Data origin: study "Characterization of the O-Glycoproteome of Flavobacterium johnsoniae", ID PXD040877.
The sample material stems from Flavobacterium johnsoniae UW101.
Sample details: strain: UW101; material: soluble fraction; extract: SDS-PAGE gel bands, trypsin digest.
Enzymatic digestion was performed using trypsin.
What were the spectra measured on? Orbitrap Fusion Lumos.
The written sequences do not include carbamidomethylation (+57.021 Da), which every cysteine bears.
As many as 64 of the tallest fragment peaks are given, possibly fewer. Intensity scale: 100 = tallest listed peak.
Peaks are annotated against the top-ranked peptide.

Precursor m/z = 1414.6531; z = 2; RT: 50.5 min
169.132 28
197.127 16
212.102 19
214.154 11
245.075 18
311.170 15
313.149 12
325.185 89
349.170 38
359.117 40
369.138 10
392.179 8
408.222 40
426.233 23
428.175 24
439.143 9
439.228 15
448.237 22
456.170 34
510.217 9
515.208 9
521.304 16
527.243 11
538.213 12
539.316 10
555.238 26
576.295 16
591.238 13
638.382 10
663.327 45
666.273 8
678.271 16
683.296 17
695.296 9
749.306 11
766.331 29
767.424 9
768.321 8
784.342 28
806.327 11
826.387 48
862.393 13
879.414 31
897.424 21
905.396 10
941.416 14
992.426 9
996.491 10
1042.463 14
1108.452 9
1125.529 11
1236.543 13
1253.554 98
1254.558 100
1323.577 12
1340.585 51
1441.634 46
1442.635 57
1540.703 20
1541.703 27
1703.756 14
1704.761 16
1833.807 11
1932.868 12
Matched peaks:
349.170: y3
448.237: y4
576.295: y5
663.327: y6
826.387: y7
941.416: y8
1042.463: y9
1253.554: y11
1340.585: y12
1441.634: y13
1540.703: y14
1703.756: y15
245.075: b2
359.117: b3
456.170: b4
555.238: b5
683.296: b6
784.342: b7
897.424: b8
996.491: b9
1125.529: b10
439.143: b4-17
538.213: b5-17
666.273: b6-17
766.331: b7-18
879.414: b8-18
428.175: a4
527.243: a5
169.132: internal-PV-28
197.127: internal-PV
212.102: internal-NP
311.170: internal-NPV
313.149: internal-PNT
325.185: internal-PVQ
392.179: internal-VEY
426.233: internal-PVQT
439.228: internal-NPVQ
539.316: internal-PVQTI
591.238: internal-PNTDY
638.382: internal-PVQTIV
678.271: internal-PNTDYS
1254.558: y11 iso1
1442.635: y13 iso1
1541.703: y14 iso1
1704.761: y15 iso1
Suggested sequence: DENPVQTIVEYVTSPNTDYSQVSDK
Match confidence: 99%
Next best: nothing close
Modified residues: none | Monoisotopic mass: 2827.3036 Da | Error: -4.2 ppm | Matched intensity: 84% | Backbone bonds with an ion: 20 of 24 | From protein: oxoglutarate dehydrogenase (succinyl-transferring) (kgd, A5FKI2) | Taxon: Flavobacterium johnsoniae | Precursor neutral mass: 2827.292 Da | Peptide ends: one end was not made by the enzyme